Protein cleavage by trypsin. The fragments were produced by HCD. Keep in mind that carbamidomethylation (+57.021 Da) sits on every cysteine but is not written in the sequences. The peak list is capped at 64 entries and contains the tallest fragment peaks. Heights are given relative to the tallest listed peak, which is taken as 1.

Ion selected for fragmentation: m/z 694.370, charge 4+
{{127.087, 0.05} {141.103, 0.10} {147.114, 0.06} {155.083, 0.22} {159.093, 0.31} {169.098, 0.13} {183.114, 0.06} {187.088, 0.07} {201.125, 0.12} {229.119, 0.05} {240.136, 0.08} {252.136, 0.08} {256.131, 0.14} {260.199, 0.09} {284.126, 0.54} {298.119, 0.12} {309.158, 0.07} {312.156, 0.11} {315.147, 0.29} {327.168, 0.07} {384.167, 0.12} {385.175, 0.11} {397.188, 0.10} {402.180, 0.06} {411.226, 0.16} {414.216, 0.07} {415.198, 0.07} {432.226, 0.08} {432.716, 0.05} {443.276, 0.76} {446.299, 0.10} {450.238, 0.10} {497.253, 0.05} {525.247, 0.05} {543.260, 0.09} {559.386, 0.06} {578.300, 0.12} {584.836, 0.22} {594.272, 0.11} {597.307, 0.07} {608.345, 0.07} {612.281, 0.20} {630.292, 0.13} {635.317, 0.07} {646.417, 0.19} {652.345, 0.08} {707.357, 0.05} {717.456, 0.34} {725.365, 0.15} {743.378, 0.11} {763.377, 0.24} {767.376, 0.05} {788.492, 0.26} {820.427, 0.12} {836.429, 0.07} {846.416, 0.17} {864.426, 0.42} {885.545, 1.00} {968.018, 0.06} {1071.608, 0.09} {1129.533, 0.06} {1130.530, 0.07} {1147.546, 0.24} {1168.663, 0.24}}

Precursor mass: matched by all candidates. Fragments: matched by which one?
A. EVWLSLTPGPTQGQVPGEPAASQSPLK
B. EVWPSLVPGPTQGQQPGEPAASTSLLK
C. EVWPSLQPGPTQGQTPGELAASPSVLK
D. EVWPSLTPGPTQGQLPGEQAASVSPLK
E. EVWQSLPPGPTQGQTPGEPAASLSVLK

EVWQSLPPGPTQGQTPGEPAASLSVLK, candidate E. Matching the b and y ions to the spectrum gives 4 for A, 4 for B, 11 for C, 4 for D and 18 for E.

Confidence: secure
Fragment matches: internal-PG-CO = 127.087, internal-PA-CO = 141.103, y1 = 147.114, internal-PG = 155.083, W immonium = 159.093, internal-PA = 169.098, a2 = 201.125, b2 = 229.119, internal-PAA = 240.136, internal-PPG = 252.136, internal-GPT = 256.131, y2 = 260.199, internal-PGE = 284.126, internal-PTQ-H2O = 309.158, internal-WQ = 315.147, internal-PTQ = 327.168, internal-WQS-H2O = 384.167, internal-TPGE = 385.175, b3-H2O = 397.188, internal-WQS = 402.180, internal-VWQ = 414.216, b3 = 415.198, y9 2+ = 443.276, y4 = 446.299, internal-PPGPT = 450.238, b4-H2O = 525.247, b4 = 543.260, y5 = 559.386, internal-PPGPTQ = 578.300, y12 2+ = 584.836, b5-H2O = 612.281, b5 = 630.292, y6 = 646.417, y7 = 717.456, b6-H2O = 725.365, b6 = 743.378, y8 = 788.492, y9 = 885.545, y20 2+ = 968.018, y11 = 1071.608, y12 = 1168.663